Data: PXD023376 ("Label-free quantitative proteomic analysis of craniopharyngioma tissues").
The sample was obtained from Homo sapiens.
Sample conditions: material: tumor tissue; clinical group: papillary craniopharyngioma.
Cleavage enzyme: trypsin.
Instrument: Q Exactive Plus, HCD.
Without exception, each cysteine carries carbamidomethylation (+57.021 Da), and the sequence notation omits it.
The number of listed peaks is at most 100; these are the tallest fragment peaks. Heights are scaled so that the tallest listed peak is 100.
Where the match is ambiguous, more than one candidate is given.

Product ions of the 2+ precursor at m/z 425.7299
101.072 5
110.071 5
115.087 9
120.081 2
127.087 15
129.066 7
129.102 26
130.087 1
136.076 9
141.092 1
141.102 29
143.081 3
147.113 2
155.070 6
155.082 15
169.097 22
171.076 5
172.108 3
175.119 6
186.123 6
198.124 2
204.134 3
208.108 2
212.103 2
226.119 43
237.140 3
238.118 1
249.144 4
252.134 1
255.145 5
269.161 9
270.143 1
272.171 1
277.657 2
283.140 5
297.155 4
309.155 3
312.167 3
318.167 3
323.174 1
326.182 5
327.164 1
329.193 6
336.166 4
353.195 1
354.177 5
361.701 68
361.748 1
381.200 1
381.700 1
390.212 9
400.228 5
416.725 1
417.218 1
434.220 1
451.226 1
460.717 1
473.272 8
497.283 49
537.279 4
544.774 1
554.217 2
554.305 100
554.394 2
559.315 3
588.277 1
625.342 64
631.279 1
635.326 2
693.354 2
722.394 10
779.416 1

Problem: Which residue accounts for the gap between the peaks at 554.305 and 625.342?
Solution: Peak-to-peak difference 71.037; matches alanine (A), residue mass 71.037.

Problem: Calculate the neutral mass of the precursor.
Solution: Applying (m/z − 1.00728) × 2 yields 849.445 Da.

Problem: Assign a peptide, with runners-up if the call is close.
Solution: QPAHLER
Probability: 0.90

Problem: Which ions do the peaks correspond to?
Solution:
101.072,a1
110.071,immonium H
141.102,int(PA-28)
169.097,int(PA)
175.119,y1
198.124,a2
208.108,b2-18
226.119,b2
269.161,a3
277.657,y4^2
297.155,b3
361.701,y6^2
416.725,precursor-18^2
417.218,precursor-17^2
537.279,y4-17
554.305,y4
625.342,y5
722.394,y6

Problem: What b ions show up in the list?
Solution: b2 and b3.